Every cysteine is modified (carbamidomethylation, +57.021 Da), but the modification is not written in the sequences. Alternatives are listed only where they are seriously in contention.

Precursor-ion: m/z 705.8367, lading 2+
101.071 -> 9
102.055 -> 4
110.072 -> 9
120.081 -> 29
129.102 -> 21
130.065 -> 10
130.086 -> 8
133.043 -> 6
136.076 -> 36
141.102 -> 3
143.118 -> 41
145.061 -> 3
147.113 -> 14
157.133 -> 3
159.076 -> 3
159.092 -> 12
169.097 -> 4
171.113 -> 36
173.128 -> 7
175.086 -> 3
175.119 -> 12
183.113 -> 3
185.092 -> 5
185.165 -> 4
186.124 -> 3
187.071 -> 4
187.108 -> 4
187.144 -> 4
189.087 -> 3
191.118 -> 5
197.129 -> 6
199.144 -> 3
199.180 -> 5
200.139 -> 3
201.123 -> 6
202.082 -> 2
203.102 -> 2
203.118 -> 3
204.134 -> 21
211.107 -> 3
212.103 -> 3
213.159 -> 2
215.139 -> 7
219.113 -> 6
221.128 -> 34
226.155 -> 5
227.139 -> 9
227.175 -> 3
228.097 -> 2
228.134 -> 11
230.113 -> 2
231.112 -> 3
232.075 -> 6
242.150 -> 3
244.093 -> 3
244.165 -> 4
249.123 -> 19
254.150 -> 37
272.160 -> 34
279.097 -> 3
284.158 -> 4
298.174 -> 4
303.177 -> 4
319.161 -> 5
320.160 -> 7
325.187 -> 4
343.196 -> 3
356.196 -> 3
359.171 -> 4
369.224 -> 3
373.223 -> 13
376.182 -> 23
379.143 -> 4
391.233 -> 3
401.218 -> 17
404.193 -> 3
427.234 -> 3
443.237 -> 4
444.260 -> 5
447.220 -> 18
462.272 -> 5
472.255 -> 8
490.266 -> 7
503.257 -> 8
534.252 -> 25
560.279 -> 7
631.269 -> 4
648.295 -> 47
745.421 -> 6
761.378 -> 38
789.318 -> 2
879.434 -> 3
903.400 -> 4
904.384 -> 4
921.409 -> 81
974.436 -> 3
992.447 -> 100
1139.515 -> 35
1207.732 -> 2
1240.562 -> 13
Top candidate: GLTFACLNSAGDGK (0.99)
PTMs: only the fixed ones; Formula: C59H95N17O21S; Monoisotopic mass: 1409.6609 Da; Error: -1.5 ppm; Matched intensity: 75%; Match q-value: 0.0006; Measured neutral mass: 1409.659 Da; Residues whose order the peaks leave open: G1-L2
Peaks accounted for: 147.113 = y1, 204.134 = y2, 319.161 = y3, 376.182 = y4, 447.220 = y5, 534.252 = y6, 648.295 = y7, 761.378 = y8, 921.409 = y9, 992.447 = y10, 1139.515 = y11, 1240.562 = y12, 171.113 = b2, 272.160 = b3, 490.266 = b5, 129.102 = y1-H2O, 130.086 = y1-NH3, 186.124 = y2-H2O, 187.108 = y2-NH3, 631.269 = y7-NH3, 903.400 = y9-H2O, 904.384 = y9-NH3, 974.436 = y10-H2O, 254.150 = b3-H2O, 401.218 = b4-H2O, 472.255 = b5-H2O, 143.118 = a2, 244.165 = a3, 462.272 = a5, 159.076 = SA internal, 187.144 = LT-CO internal, 191.118 = FA-CO internal, 197.129 = LT-H2O internal, 200.139 = LN-CO internal, 202.082 = NS internal, 215.139 = LT internal, 219.113 = FA internal, 221.128 = TF-CO internal, 228.134 = LN internal, 231.112 = TF-H2O internal, 232.075 = AC internal, 244.093 = AGD internal, 249.123 = TF internal, 320.160 = TFA internal, 379.143 = FAC internal, 120.081 = imm(F), 133.043 = imm(C(cam))

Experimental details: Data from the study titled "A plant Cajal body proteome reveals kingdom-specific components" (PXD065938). Taxon: Nicotiana benthamiana. Experimental condition: material: leaf; extract: streptavidin-enriched biotinylated proteins; treatment: biotin labelling; method: Q Exactive HF, top7; pooled peak list. Digested with trypsin. Multiply charged fragments may be listed at their singly charged m/z, since the data were charge-deconvoluted.